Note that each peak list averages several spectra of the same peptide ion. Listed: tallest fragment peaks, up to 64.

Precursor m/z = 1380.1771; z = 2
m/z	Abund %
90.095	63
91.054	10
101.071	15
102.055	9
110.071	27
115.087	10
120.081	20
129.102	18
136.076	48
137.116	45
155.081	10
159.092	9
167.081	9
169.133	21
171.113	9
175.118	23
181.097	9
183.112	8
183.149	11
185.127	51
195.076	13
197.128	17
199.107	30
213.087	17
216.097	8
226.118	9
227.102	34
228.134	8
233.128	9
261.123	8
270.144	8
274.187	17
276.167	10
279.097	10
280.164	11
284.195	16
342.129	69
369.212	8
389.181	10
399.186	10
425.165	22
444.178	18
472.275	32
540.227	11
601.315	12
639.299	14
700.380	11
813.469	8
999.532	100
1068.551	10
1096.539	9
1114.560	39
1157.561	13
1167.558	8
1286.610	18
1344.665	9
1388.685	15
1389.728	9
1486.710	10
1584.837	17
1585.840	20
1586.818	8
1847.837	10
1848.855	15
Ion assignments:
- 102.055: imm E
- 175.118: y1
- 274.187: y2
- 1389.728: y13
Sequence: K[Deamidated]LPEDTPVTAQ[Deamidated]TSIGDN[Deamidated]GEIVESTVR - 0.55

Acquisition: Sample source (organism): Escherichia coli. How were the ions fragmented? By HCD.